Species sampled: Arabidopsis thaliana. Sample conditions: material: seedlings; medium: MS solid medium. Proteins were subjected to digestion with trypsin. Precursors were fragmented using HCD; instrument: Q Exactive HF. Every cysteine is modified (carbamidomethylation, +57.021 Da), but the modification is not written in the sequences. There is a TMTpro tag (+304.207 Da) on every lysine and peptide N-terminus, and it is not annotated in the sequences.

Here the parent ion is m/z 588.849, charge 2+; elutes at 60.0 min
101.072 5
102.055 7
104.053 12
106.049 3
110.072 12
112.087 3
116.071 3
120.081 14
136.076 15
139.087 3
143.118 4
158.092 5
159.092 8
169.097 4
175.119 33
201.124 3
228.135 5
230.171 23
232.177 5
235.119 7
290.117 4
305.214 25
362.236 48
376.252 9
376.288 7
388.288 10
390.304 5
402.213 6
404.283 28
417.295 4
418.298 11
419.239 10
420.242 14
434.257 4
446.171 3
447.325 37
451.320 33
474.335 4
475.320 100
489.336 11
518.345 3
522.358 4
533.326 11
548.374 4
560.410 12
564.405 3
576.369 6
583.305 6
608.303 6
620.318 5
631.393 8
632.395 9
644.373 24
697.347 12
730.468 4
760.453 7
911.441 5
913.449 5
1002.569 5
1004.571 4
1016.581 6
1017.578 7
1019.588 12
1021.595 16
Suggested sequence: LDINLER - probable, 85%; or LDLNLER - unlikely, 5%
Mods: only the fixed ones; Molecular formula: C45[13C]7H90N12[15N]2O16; Share of listed intensity explained: 18%; Bond coverage: 4 of 6
Fragment matches (first sequence):
* 102.055 = imm. E
* 112.087 = imm. R-17
* 158.092 = y1-17
* 175.119 = y1
* 305.214 = cleaved tag
* 390.304 = a1
* 418.298 = b1
* 533.326 = b2
* 644.373 = y5
* 760.453 = b4